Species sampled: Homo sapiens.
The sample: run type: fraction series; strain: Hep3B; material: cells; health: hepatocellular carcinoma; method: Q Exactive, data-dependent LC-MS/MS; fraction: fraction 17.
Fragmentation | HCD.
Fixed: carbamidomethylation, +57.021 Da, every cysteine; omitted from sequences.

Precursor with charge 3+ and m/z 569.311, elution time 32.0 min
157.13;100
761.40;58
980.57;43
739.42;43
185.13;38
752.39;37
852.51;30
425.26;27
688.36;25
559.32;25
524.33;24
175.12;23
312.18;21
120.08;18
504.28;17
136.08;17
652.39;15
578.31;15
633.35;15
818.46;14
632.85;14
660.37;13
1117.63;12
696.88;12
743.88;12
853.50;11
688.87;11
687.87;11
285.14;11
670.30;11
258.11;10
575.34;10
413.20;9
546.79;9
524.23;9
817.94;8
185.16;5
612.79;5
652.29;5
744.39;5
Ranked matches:
  ALEQFHQLSQVLHR, very high
Molecular formula: C76H120N24O21 | Source protein: Anaphase-promoting complex subunit 2 (ANAPC2, Q9UJX6) | Protein positions: 236-249 | Observed mass: 1704.911 Da | Order not shown by the fragments: none
Peak identities:
120.08 → imm. F
157.13 → a_2
175.12 → y_1
185.13 → b_2
258.11 → int. EQ
285.14 → int. FH
312.18 → y_2
413.20 → int. QFH
425.26 → y_3
524.33 → y_4
559.32 → y_9(2+)
632.85 → y_10(2+)
633.35 → y_10(2+) M+1
652.39 → y_5
687.87 → y_11-18(2+)
688.87 → b_12-18(2+)
696.88 → y_11(2+)
739.42 → y_6
752.39 → y_12-18(2+)
761.40 → y_12(2+)
817.94 → y_13(2+)
852.51 → y_7
980.57 → y_8
1117.63 → y_9